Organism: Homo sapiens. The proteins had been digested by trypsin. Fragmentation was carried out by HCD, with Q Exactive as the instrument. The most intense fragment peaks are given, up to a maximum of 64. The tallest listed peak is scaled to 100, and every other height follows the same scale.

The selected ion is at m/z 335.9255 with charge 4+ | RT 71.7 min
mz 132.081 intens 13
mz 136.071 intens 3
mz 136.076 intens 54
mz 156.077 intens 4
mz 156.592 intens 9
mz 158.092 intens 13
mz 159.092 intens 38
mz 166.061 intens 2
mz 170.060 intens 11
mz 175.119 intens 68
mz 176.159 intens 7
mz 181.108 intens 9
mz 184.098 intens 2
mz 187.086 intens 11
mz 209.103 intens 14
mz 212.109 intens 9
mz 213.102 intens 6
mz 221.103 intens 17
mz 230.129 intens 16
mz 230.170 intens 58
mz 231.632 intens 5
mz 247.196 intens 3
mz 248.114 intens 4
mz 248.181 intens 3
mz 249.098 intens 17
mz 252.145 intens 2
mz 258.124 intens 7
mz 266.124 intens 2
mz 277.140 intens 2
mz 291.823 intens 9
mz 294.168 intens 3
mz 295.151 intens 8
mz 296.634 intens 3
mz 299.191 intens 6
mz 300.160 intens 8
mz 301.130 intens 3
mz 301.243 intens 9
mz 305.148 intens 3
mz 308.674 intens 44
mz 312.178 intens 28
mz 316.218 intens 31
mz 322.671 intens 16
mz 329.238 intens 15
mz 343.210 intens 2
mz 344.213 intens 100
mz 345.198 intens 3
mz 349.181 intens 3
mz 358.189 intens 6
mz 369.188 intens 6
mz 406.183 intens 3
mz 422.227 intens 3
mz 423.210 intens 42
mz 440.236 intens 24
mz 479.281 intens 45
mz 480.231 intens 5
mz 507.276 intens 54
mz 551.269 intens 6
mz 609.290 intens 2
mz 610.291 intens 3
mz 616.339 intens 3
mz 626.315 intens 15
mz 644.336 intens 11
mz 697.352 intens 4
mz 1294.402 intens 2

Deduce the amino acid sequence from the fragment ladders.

For precursor m/z 335.9255 and charge 4+: neutral mass 1339.673 Da.

Stepping through the y ions from the C-terminus, beginning from water plus a proton (19.018):
y1 175.119: +156.101 = R
y2 312.178: +137.059 = H
y3 440.236: +128.058 = Q
y4 626.315: +186.079 = W
y5 697.352: +71.037 = A
Going from the last y ion to the whole peptide (MH+): 643.33 = residues left unassigned

b series, N-terminal end first, starting from the mass of a proton (1.007):
b1 344.213: +343.206 = N with the terminal +229.16
b2 507.276: +163.063 = Y
b3 644.336: +137.060 = H

Peptide match (tmt)-NYHAWQHR; calc. mass 1339.674 Da.

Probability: 0.99
Assigned peaks:
175.119: y(1)+ +R
312.178: y(2)+ +H
156.592: y(2)++
440.236: y(3)+ +Q
626.315: y(4)+ +W
697.352: y(5)+ +A
349.181: y(5)++
344.213: b(1)+ +(tmt)-N
507.276: b(2)+ +Y
644.336: b(3)+ +H
322.671: b(3)++
358.189: b(4)++ +A
158.092: y(1)-NH3+
294.168: y(2)-H2O+
295.151: y(2)-NH3+
422.227: y(3)-H2O+
423.210: y(3)-NH3+
212.109: y(3)-NH3++
609.290: y(4)-NH3+
305.148: y(4)-NH3++
316.218: a(1)+
479.281: a(2)+
616.339: a(3)+
181.108: internal-HA-CO
209.103: internal-HA
230.129: internal-AW-CO
258.124: internal-AW
266.124: internal-QH
301.130: internal-YH
136.076: Y immonium
159.092: W immonium
230.170: intact tag